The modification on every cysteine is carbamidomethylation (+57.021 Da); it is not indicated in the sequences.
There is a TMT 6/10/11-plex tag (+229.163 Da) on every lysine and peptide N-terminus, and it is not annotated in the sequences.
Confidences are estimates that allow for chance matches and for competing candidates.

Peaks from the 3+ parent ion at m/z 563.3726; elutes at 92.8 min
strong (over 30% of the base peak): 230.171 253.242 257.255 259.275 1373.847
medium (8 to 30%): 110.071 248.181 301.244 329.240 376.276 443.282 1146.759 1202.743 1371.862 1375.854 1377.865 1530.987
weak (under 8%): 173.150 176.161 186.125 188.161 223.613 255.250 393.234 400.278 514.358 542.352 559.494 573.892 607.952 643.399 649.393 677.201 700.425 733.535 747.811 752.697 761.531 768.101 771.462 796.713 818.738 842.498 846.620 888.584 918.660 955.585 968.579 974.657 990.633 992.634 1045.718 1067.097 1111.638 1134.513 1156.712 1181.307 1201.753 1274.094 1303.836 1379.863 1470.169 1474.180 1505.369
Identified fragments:
y1+	376.28
y2+	733.54
y3+	846.62
y6+	1045.72
y7+	1146.76
y7++	573.89
b1+	329.24
b2+	443.28
b3+	542.35
b4+	643.40
b5+	700.43
b6+	771.46
b7+	842.50
b8+	955.59
a1+	301.24
a3+	514.36
tag ion	230.17
Leading candidate: VNVTGAALKK (confidence 99%)
PTMs: only the fixed ones; Molecular formula: C68[13C]12H141N16[15N]3O19; Precursor error: -0.3 ppm; Backbone bonds with an ion: 9 of 9; Order not fixed by the main ion series: none

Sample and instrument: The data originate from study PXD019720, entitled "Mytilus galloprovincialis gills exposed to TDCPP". The sample was prepared from Mytilus galloprovincialis. Sample conditions: run type: fraction series; material: gills; mixed conditions: control, solvent control (acetone) and TDCPP 10 µg/L at 7 and 28 days; extract: high pH reversed-phase peptide fraction; fraction: fraction 8. Digestion: trypsin. Instrument for these spectra: LTQ Orbitrap Elite.